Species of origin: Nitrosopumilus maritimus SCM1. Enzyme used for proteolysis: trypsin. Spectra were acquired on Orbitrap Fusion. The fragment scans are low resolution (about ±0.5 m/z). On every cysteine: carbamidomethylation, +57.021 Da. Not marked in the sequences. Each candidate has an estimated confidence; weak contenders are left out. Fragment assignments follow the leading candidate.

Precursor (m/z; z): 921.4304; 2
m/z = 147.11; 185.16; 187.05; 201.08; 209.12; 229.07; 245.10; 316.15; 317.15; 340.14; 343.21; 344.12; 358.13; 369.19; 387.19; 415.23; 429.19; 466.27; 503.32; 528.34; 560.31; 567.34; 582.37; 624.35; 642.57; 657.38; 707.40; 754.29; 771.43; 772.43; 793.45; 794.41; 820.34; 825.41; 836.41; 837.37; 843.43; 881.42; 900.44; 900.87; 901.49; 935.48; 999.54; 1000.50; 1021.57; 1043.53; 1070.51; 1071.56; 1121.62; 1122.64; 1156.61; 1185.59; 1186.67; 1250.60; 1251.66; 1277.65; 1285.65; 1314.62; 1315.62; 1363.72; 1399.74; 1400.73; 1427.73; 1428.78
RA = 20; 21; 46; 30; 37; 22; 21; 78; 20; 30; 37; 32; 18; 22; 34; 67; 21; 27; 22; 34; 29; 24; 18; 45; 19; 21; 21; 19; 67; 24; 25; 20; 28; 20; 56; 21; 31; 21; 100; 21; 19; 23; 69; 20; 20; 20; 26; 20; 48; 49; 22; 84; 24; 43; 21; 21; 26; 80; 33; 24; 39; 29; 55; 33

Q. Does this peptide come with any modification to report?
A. Yes. To report: oxidation on M14.

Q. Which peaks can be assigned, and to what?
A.
900.44	y8
1185.59	y11
1314.62	y12
316.15	b3
999.54	y9
415.23	b4
771.43	y7
1427.73	y13
187.05	b2
624.35	y6
528.34	b5
387.19	a4
1315.62	y12 isotope
1428.78	y13 isotope
843.43	b8
466.27	y4
1070.51	y10
1186.67	y11 isotope
567.34	y5
657.38	b6
1071.56	b10
147.11	y1
1043.53	a10
1000.50	y9 isotope
825.41	b8-H2O
754.29	b7-H2O or y7-NH3

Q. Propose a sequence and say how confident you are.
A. ADEVLEDAVEFGTM[Oxidation]TAK
P(correct): 99%

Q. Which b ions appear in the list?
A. b2, b3, b4, b5, b6, b8 and b10.

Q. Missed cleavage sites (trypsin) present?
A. Missed cleavages: none.

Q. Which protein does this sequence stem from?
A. SHOCT domain-containing protein (Nmar_1021, A9A3I5), residues 28 to 44.

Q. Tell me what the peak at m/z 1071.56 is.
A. mz=1071.56; ion=b10; description=the first 10 residues (ADEVLEDAVE), charge 1+